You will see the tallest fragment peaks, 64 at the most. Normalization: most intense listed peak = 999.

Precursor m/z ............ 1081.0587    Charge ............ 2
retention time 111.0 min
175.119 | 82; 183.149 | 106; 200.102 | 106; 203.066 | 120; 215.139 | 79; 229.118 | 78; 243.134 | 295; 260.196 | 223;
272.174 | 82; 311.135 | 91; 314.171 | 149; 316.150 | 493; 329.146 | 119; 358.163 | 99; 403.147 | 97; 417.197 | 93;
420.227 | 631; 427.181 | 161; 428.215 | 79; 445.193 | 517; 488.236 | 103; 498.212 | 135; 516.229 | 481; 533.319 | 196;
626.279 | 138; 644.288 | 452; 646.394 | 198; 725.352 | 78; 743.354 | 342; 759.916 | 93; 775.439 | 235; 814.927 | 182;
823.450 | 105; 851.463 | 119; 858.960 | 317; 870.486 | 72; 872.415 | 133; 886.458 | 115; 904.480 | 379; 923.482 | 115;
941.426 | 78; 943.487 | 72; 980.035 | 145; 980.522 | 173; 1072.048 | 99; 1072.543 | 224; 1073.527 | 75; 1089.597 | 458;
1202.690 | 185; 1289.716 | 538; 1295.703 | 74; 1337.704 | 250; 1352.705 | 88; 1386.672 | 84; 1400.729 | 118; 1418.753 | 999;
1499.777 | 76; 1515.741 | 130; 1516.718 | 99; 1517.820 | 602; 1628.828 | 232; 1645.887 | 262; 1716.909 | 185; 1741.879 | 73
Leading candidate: SDLEAQVESLK[+57.0215]EELLC[+57.0215]LK (low); or SDLEAQVESLK[+57.0215]EELIC[+57.0215]LK (low)
I/L variants: identical fragment masses.
Precursor neutral mass: 2160.103 Da
Fragment matches (best match): y2+ +LK 260.196 | y3+ +C[+57.0215] 420.227 | y4+ +L 533.319 | y5+ +L 646.394 | y6+ +E 775.439 | y7+ +E 904.480 | y8+ +K[+57.0215] 1089.597 | y9+ +L 1202.690 | y10+ +S 1289.716 | y11+ +E 1418.753 | y12+ +V 1517.820 | y13+ +Q 1645.887 | y13++ 823.450 | y14+ +A 1716.909 | y14++ 858.960 | y15++ +E 923.482 | y16++ +L 980.035 | b2+ +SD 203.066 | b3+ +L 316.150 | b4+ +E 445.193 | b5+ +A 516.229 | b6+ +Q 644.288 | b7+ +V 743.354 | b12+ 1386.672 | b15+ +ELL 1741.879 | y7-H2O+ 886.458 | y11-H2O+ 1400.729 | y13-NH3++ 814.927 | b4-H2O+ 427.181 | b5-H2O+ 498.212 | b6-H2O+ 626.279 | b7-H2O+ 725.352 | b9-H2O+ 941.426 | a4+ 417.197 | a5+ 488.236 | precursor-H2O++ 1072.048 | precursor-NH3++ 1072.543 | int(AQ) 200.102 | int(LE-CO) 215.139 | int(DL) 229.118 | int(LE) 243.134 | int(EAQ-H2O) 311.135 | int(LEA) 314.171 | int(EAQ) 329.146 | int(DLE) 358.163 | int(EAQV) 428.215

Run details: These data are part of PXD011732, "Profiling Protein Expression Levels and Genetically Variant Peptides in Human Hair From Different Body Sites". Sample: Homo sapiens. Peptides were generated by digestion with trypsin. The measurements used Q Exactive as the mass spectrometer and HCD for fragmentation.